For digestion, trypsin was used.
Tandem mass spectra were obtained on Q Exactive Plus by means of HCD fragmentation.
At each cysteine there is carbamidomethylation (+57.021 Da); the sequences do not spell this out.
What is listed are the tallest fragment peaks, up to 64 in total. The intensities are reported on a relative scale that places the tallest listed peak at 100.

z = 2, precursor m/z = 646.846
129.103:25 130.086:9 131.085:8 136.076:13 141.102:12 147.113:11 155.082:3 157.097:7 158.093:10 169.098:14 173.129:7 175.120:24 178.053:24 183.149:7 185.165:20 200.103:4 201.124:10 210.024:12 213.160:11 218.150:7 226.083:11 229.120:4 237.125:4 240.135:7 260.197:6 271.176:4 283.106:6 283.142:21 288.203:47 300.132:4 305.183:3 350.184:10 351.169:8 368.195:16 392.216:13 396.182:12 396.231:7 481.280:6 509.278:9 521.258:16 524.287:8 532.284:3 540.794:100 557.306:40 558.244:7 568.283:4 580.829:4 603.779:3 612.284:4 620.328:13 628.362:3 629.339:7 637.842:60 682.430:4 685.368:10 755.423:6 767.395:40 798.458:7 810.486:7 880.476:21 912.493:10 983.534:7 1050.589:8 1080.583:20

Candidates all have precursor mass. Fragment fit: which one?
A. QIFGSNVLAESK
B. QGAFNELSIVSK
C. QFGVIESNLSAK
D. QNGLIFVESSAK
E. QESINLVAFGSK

Best fit: D

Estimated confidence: secure
Peak assignments: {"147.113": "y1", "218.150": "y2", "305.183": "y3", "392.216": "y4", "521.258": "y5", "620.328": "y6", "767.395": "y7", "880.476": "y8", "1050.589": "y10", "300.132": "b3", "129.103": "y1-18", "130.086": "y1-17", "201.124": "y2-17", "226.083": "b2-17", "283.106": "b3-17", "509.278": "b5-17", "637.842": "p-18^2"}